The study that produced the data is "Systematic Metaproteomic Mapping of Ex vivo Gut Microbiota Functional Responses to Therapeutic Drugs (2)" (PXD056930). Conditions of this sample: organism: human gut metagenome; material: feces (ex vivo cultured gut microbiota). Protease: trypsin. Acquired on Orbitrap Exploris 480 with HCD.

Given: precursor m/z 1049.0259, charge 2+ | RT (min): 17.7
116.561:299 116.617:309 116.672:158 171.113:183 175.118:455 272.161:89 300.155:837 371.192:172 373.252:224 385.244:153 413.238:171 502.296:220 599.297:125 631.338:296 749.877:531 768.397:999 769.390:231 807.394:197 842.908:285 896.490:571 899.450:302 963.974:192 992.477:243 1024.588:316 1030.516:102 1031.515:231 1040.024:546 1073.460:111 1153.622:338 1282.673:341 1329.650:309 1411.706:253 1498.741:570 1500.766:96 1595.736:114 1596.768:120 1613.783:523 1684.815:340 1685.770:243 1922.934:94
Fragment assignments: y1 +R at 175.118, y3 +VV at 373.252, y4 +E at 502.296, y5 +E at 631.338, y6 +H at 768.397, y7 +K at 896.490, y8 +K at 1024.588, y9 +E at 1153.622, y10 +E at 1282.673, y11 +E at 1411.706, y12 +S at 1498.741, y12(2+) at 749.877, y13 +D at 1613.783, y13(2+) at 807.394, y14 +A at 1684.815, y14(2+) at 842.908, y15(2+) +L at 899.450, y16(2+) +E at 963.974, y17(2+) +G at 992.477, b2 +LG at 171.113, b3 +E at 300.155, b4 +L at 413.238, b6 +AD at 599.297, b10 at 1073.460, b12 +KK at 1329.650, b14 +HE at 1595.736, b17 +EVV at 1922.934, y13-NH3 at 1596.768, a3 at 272.161, a4 at 385.244, prec-H2O(2+) at 1040.024, int(GELA) at 371.192
Candidates, best first:
1. LGELADSEEEKKHEEVVR (confidence 99%)
Modified residues: none
Molecular formula: C88H145N25O34
Theoretical neutral mass: 2096.0386 Da
Bond coverage: 16 of 17
Observed mass: 2096.037 Da